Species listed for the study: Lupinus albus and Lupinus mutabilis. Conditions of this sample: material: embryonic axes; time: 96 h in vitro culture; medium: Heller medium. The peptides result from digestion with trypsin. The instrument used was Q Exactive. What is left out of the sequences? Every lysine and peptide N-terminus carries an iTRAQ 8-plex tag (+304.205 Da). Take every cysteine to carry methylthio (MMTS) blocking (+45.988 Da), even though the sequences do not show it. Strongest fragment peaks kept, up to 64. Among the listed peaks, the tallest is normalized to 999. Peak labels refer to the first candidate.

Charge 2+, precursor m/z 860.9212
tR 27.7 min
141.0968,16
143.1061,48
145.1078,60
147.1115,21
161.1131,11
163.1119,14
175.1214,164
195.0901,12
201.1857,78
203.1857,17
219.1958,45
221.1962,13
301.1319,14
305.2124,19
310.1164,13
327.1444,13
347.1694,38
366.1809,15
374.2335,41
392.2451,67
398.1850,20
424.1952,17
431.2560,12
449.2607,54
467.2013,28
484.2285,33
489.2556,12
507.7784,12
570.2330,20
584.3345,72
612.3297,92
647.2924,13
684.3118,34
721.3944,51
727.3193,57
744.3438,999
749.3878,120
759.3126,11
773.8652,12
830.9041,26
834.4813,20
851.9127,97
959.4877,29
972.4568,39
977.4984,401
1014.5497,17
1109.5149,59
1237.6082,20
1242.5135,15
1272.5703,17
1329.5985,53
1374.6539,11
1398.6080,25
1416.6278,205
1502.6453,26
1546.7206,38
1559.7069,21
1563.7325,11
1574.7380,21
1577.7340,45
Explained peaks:
175.1214: y(1)
301.1319: internal YH
305.2124: cleaved tag
310.1164: internal HGD
347.1694: y(3)
392.2451: b(1)
398.1850: internal PYH
431.2560: b(2)-H2O
449.2607: b(2)
467.2013: y(4)-NH3
484.2285: y(4)
489.2556: b(6)²⁺
570.2330: internal PYHGD
584.3345: a(3)
612.3297: b(3)
647.2924: y(5)
721.3944: a(4)
727.3193: y(6)-NH3
744.3438: y(6)
749.3878: b(4)
773.8652: b(11)²⁺
851.9127: prec-H2O²⁺
959.4877: b(6)-H2O
972.4568: y(8)
977.4984: b(6)
1109.5149: y(9)
1237.6082: b(8)
1272.5703: y(10)
1329.5985: y(11)
1374.6539: b(9)
1546.7206: b(11)
Matches: {"SGYHIDPYHGDR": "99%"}
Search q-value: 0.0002 | Neutral mass: 1719.828 Da